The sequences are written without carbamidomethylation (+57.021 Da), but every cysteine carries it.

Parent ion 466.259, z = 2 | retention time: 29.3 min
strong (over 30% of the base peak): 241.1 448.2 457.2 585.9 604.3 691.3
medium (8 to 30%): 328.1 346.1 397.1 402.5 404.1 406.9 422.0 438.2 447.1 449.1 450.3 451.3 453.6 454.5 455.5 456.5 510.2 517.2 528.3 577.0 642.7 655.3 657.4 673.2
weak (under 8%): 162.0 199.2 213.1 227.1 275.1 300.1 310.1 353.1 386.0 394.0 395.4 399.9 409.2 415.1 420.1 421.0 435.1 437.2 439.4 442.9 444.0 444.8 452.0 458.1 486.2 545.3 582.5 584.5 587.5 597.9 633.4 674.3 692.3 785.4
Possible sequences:
- [Formyl]-VISSIEQK - 65%
- [Formyl]-VLSSIEQK - 25%
- other - 10%
I/L variants: identical fragment masses.
Neutral mass: 930.503 Da
Peak identities for the leading candidate:
* 691.3 = y6
* 457.2 = precursor-H2O 2+
* 604.3 = y5
* 241.1 = b2
* 517.2 = y4
* 404.1 = y3
* 328.1 = b3
* 510.2 = b5-H2O
* 397.1 = b4-H2O
* 528.3 = b5
* 346.1 = y6 2+
* 657.4 = b6
* 673.2 = y6-H2O
* 213.1 = a2
* 275.1 = y2
* 415.1 = b4
* 785.4 = b7
* 300.1 = a3
* 310.1 = b3-H2O
* 692.3 = y6 13C

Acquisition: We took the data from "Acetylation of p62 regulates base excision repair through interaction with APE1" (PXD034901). The material is from Homo sapiens. The sample: material: cells; genotype: Flag-p62 K264Q (acetylation-mimic) expression; treatment: pull-down bait Flag-p62-K264Q; extract: Flag-M2 affinity purification. Protein digestion was performed with trypsin. The instrument was LTQ Orbitrap Elite, and the fragmentation method was CID. Fragments were measured at unit resolution, so match them within 0.5 m/z.